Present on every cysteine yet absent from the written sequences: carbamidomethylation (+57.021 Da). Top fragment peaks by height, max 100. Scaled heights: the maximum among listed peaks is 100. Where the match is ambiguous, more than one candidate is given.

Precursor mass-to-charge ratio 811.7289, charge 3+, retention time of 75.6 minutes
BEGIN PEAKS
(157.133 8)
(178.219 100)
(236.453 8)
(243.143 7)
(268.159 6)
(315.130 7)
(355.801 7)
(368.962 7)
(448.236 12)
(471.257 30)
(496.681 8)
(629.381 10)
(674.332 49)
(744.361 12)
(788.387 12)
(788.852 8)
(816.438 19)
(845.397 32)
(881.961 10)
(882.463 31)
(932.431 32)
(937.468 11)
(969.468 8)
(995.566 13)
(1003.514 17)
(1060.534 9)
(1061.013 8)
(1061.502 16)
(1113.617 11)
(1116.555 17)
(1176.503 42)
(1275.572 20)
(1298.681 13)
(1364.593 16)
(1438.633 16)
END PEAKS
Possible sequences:
1) DLK[GG]PSNILYVDESGNPECLR	0.99
Mods: a diglycine remnant of ubiquitin on K3
Calculated monoisotopic mass: 2432.1642 Da
Precursor mass error: +0.3 ppm
Cleavages seen: 9 of 19
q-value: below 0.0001
Precursor neutral mass: 2432.165 Da
Labelled peaks: 448.236 y3 | 471.257 b3 | 674.332 y5 | 845.397 y7 | 882.463 b7 | 932.431 y8 | 995.566 b8 | 1176.503 y10 | 1275.572 y11 | 1438.633 y12

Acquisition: The sample was obtained from Homo sapiens. The sample: strain: HEK293T; material: cells; genotype: mysterin wild type overexpression; extract: K-ε-GG ubiquitin remnant peptide enrichment. Digestion of the proteins employed trypsin. Mass spectrometer Orbitrap Fusion Lumos, fragmentation HCD.